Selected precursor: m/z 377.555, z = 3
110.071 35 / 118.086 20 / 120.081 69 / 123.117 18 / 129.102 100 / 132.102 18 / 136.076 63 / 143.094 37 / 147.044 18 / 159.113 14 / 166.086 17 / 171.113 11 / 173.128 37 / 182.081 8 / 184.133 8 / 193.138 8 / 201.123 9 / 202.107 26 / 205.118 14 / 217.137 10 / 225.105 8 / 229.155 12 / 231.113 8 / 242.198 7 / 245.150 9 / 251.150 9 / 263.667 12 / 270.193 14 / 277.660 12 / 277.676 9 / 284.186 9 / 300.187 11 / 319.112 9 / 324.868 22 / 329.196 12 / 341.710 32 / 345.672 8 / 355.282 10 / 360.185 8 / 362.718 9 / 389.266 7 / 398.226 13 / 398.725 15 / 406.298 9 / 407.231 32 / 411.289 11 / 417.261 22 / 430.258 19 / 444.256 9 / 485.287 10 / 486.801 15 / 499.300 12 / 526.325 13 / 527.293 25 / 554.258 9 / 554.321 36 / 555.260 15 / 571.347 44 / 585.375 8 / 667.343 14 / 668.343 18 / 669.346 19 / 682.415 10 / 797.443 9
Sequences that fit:
1. RLFHKMLSV | near certain
Formula: C52H87N15O11S; Calculated mass: 1129.6430 Da; Intensity explained: 29%; Organism: Homo sapiens; Precursor neutral mass: 1129.643 Da
Peak assignments: imm(H) 110.071 | y1 118.086 | imm(F) 120.081 | y2 205.118 | a2 242.198 | b2 270.193 | b4^2+ 277.660 | b5^2+ 341.710 | a3 389.266 | b6-H2O^2+ 398.226 | b6^2+ 407.231 | b3 417.261 | a4 526.325 | b4 554.321 | b5 682.415

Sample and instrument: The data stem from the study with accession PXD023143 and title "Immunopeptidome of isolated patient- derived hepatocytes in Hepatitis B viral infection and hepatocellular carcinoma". The sample was obtained from Homo sapiens. The study maps HLA class I peptides presented by primary hepatocytes isolated from liver tissue of patients with HBV infection and/or hepatocellular carcinoma, to find HBV-derived and tumour-associated antigen peptides for immunotherapy. Hepatocytes from tumour-free and tumour tissues were isolated without perfusion, HLA-I complexes were immunoprecipitated, and the eluted peptides were identified by LC-MS/MS. Sample conditions: extract: HLA-I bound peptides (immunoprecipitation). Sample preparation did not include digestion with a protease. Measured on Orbitrap Fusion Lumos (HCD).